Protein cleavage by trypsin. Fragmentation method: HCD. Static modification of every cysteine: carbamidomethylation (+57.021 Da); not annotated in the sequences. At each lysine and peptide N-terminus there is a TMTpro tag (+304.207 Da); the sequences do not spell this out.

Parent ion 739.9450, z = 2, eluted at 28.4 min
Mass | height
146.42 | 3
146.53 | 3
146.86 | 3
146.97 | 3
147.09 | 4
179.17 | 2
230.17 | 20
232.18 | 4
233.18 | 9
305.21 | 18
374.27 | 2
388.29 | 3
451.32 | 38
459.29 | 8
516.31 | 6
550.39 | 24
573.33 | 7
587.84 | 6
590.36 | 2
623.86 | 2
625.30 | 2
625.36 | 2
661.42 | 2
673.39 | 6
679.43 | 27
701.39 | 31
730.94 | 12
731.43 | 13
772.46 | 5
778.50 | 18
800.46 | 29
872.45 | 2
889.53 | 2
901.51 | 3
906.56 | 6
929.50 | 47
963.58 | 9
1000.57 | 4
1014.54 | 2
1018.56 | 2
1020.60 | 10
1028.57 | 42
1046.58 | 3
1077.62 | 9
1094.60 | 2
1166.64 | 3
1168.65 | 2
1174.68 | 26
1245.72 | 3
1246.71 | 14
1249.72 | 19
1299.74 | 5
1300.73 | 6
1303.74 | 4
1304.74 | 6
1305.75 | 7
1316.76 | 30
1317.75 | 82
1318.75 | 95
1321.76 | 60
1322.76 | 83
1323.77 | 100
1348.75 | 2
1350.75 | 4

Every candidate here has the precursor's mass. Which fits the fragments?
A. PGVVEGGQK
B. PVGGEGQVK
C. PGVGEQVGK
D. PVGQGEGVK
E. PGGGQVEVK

It's E: PGGGQVEVK. Matched b and y ion counts: 5 for A, 5 for B, 5 for C, 5 for D and 15 for E.

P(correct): 99%
Peak identities:
- tag ion, 305.21
- a_1, 374.27
- y_1, 451.32
- b_2, 459.29
- b_3, 516.31
- y_2, 550.39
- b_4, 573.33
- y_3-H2O, 661.42
- a_5, 673.39
- y_3, 679.43
- b_5, 701.39
- precursor-H2O^2, 730.94
- precursor-NH3^2, 731.43
- a_6, 772.46
- y_4, 778.50
- b_6, 800.46
- y_5-NH3, 889.53
- a_7, 901.51
- y_5, 906.56
- b_7, 929.50
- y_6, 963.58
- a_8, 1000.57
- y_7, 1020.60
- b_8, 1028.57
- y_8, 1077.62